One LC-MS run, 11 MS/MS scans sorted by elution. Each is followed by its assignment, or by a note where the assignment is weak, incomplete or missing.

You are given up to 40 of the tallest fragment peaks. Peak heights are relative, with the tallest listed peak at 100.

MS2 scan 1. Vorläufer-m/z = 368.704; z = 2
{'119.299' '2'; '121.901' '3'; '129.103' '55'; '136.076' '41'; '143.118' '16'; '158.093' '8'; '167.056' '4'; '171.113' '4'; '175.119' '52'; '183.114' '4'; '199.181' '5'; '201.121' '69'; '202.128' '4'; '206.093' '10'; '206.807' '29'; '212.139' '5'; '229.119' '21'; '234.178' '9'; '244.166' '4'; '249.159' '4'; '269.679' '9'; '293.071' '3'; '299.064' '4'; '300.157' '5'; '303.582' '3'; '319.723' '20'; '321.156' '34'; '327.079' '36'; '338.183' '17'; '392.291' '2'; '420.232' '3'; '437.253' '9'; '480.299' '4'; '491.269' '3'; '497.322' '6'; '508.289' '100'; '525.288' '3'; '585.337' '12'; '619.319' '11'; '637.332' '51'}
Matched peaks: none made
Possible sequences: no confident match
Observed mass: 735.393 Da

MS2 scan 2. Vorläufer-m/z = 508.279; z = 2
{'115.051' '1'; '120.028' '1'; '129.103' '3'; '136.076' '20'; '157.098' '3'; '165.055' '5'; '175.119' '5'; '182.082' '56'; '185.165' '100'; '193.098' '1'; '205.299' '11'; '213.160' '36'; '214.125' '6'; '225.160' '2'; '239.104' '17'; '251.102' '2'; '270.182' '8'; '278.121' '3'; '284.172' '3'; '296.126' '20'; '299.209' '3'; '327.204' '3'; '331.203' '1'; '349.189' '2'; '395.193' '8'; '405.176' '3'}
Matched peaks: none made
Possible sequences: none found
Observed mass: 1014.543 Da

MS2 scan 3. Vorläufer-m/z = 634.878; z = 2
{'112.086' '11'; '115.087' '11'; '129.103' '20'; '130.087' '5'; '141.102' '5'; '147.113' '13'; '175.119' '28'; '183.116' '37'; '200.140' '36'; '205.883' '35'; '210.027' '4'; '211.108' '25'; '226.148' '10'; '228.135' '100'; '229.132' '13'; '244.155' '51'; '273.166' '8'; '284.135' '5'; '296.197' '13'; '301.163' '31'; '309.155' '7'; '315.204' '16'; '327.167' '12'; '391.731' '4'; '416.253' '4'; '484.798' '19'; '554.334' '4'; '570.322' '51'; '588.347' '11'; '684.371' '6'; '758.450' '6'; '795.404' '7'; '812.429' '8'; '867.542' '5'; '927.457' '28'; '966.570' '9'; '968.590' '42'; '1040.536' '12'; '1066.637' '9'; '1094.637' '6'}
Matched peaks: none made
Possible sequences: not identified
Observed mass: 1267.741 Da

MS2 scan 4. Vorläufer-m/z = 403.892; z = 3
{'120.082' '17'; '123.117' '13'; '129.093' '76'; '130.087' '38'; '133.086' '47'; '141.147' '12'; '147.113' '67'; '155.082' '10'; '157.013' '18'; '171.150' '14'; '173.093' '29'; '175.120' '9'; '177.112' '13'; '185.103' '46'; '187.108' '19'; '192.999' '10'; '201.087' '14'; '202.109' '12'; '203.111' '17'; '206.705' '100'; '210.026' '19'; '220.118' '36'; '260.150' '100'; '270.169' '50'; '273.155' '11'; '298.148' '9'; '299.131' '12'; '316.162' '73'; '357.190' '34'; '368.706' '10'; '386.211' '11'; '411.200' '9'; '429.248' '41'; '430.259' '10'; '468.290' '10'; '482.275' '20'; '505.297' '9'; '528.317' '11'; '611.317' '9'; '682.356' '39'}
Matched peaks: none made
Possible sequences: unidentified
Observed mass: 1208.654 Da

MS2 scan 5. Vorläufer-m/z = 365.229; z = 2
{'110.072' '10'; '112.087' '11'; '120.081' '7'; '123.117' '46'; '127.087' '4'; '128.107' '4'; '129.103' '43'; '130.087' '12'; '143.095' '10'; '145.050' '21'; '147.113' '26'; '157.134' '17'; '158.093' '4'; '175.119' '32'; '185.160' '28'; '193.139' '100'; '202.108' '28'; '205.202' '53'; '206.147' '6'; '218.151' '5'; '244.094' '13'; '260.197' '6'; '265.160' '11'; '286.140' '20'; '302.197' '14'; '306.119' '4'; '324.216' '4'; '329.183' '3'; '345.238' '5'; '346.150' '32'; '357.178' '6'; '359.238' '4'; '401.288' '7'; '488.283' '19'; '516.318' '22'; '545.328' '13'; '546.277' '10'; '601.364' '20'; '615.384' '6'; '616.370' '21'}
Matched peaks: none made
Possible sequences: unassigned
Observed mass: 728.443 Da

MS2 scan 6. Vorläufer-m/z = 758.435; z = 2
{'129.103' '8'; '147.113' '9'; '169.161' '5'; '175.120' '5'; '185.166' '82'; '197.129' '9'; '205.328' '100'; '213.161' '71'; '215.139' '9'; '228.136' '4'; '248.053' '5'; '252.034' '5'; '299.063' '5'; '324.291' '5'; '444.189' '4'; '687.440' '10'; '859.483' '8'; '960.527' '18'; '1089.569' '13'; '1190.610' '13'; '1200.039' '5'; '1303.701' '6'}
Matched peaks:
185.166,a2
213.161,b2
960.527,y8
1190.610,y10
147.113,y1
129.103,y1-H2O
1303.701,y11
Possible sequences:
1. LVLETEKLLNSEK	likely, 75%
2. something unlisted	long shot, 25%
Observed mass: 1514.855 Da

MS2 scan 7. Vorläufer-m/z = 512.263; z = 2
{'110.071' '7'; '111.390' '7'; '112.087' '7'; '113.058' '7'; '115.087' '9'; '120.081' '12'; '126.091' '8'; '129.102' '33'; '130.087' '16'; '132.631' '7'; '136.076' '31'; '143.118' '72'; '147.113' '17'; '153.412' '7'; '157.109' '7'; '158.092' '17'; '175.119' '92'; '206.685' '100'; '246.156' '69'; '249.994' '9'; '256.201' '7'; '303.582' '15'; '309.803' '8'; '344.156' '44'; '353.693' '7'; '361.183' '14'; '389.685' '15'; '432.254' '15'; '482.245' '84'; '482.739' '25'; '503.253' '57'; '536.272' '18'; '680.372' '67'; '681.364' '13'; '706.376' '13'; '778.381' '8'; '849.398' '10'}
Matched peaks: none made
Possible sequences: no reliable match
Observed mass: 1022.511 Da

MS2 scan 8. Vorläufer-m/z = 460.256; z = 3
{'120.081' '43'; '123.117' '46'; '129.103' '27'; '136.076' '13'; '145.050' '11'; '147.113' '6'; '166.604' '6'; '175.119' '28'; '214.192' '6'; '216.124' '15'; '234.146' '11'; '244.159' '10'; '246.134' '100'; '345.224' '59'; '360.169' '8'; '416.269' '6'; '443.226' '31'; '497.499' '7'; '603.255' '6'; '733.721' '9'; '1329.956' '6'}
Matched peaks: none made
Possible sequences: unknown
Observed mass: 1377.746 Da

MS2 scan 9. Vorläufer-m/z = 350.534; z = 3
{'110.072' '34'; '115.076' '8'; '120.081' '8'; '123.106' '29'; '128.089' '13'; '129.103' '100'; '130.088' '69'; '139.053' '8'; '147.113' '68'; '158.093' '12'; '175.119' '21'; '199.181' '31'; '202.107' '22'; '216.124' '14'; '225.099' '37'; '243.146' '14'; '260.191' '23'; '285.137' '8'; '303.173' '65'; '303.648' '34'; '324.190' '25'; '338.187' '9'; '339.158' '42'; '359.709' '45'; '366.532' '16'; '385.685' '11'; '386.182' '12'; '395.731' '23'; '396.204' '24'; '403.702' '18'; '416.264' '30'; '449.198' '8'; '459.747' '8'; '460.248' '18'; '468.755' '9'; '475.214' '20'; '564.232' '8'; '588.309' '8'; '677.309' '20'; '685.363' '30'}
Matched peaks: none made
Possible sequences: no reliable match
Observed mass: 1048.580 Da

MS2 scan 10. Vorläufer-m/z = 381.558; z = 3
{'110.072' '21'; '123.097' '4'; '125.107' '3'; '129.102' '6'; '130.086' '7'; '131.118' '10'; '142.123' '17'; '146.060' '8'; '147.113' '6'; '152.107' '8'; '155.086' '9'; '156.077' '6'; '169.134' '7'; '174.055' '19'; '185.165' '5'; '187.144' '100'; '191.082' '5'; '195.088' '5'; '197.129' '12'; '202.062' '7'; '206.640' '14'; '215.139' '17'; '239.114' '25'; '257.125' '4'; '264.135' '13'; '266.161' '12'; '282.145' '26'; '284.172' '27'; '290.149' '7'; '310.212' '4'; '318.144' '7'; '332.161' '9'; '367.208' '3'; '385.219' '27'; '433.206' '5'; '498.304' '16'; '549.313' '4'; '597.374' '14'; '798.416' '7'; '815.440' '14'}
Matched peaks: none made
Possible sequences: none found
Observed mass: 1141.652 Da

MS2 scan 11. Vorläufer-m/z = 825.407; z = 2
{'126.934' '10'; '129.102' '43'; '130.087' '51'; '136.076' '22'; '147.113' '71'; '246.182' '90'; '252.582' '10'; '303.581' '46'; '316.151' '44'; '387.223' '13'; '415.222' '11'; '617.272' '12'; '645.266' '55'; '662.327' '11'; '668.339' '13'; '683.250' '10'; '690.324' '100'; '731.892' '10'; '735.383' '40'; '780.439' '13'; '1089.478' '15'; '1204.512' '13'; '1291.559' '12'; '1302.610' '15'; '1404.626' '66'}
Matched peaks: none made
Possible sequences: unknown
Observed mass: 1648.799 Da

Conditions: Sample origin: Pyrococcus furiosus. Recorded for this sample: material: His-tag affinity eluate from cell lysate; genotype: His-tagged rpoD (RNA polymerase subunit D); treatment: pulldown bait: His-tagged RNA polymerase; time: 12 hours growth; medium: half-strength SME with yeast extract, peptone, pyruvate; setting: 95 °C, anaerobic. The proteins had been digested by trypsin. Instrument = Q Exactive HF.